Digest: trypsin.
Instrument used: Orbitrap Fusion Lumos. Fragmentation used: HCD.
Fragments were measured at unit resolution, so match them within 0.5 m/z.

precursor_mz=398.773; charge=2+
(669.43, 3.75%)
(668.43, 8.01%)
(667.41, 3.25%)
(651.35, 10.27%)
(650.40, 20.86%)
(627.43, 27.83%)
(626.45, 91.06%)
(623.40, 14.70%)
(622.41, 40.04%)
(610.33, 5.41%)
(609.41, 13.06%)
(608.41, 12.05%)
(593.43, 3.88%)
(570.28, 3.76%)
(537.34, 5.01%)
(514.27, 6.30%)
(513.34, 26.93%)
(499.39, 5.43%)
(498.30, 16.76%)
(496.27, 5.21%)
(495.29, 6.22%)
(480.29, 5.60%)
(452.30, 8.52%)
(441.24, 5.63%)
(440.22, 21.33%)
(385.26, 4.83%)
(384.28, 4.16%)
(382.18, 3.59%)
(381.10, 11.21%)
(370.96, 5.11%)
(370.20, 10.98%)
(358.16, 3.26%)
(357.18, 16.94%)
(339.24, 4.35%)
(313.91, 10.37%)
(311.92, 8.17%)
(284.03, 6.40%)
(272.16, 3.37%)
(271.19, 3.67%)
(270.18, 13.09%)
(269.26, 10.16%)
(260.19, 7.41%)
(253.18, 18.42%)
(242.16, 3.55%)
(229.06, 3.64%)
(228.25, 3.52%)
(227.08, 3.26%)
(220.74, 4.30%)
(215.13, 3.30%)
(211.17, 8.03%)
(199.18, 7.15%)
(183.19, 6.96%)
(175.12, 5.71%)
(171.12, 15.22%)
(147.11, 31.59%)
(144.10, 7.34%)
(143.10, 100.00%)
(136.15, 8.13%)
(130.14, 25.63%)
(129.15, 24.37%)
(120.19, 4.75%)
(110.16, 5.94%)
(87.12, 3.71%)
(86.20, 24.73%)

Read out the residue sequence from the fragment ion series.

With m/z 398.773 and charge 2+, the precursor has a neutral mass of 795.531 Da.

With water plus a proton (19.018) as the starting point, the y ladder from the C-terminus reads:
y1 147.11: +128.09 = K/Q
y2 260.19: +113.08 = L/I
y3 357.18: +96.99 = P
y4 513.34: +156.16 = R
y5 626.45: +113.11 = L/I
From: last y ion; to: whole peptide (MH+); difference: 170.09 = a gap consistent with A + V, or G + L/I

b series, read from the N-terminus, starting from a proton (1.007):
b2 171.12: +170.11 = a gap consistent with A + V, or G + L/I
b4 440.22: +269.10 = a gap consistent with L/I + R
b5 537.34: +97.12 = P
b6 650.40: +113.06 = L/I
Last b -> MH+ - H2O (whole peptide): 128.13 = K/Q

Partial sequence: <170.11>LRPL(K/Q). Read L as L or I.

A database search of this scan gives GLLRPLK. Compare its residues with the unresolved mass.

GL weighs 170.106, for the gap of 170.11.
Total: 795.533 Da calculated, 795.531 Da from the precursor.

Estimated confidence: near certain
What each peak is: a2 (143.10) | y5 (626.45) | a6 (622.41) | y1 (147.11) | y5 isotope (627.43) | y4 (513.34) | y1-NH3 (130.14) | immonium L/I (86.20) | y1-H2O (129.15) | b4 (440.22) | b6 (650.40) | y3 (357.18) | b2 (171.12) | y5-NH3 (609.41) | y6^2+ (370.20) | y5^2+ (313.91) | b6 isotope (651.35) | b5^2+ (269.26) | y2 (260.19) | y4 isotope (514.27) | y4-H2O (495.29) | b4 isotope (441.24) | y5-NH3 isotope (610.33) | b5 (537.34) | y3-H2O (339.24) | y2-H2O (242.16) | y3 isotope (358.16)